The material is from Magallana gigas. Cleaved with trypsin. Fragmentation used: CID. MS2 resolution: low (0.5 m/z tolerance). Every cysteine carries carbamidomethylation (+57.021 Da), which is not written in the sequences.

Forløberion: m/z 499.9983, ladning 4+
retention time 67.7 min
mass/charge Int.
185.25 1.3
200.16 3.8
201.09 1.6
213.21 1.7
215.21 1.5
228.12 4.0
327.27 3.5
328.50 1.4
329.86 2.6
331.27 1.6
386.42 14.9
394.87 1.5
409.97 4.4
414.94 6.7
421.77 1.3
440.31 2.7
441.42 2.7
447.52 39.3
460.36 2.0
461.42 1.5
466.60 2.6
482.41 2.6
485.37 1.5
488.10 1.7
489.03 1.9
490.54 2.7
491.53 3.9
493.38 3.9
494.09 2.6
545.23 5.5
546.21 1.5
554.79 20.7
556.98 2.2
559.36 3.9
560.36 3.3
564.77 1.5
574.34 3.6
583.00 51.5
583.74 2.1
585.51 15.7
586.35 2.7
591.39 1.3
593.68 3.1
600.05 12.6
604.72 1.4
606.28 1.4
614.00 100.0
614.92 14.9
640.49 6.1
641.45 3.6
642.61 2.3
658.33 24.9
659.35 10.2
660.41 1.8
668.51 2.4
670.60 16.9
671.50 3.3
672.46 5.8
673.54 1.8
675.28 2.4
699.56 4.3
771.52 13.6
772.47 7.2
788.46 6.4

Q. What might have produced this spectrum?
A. AEADTGLIGGSQSHEFHLK
Posterior probability: 0.99

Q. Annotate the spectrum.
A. {"b8^2": 386.42, "y12^3": 447.52, "b6": 545.23, "b6 iso1": 546.21, "y9^2": 556.98, "y10^2 or b13-H2O^2": 585.51, "y17^3": 600.05, "y11^2": 614.00, "b7": 658.33, "b7 iso1": 659.35, "y12^2": 670.60, "b8": 771.52, "b8 iso1": 772.47}

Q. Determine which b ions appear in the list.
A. b6, b7 and b8.

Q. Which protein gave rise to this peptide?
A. Probable proline--tRNA ligase, mitochondrial (CGI_10019275, K1RN82), residues 230 to 248 (not unique: other genes encoding it, 1).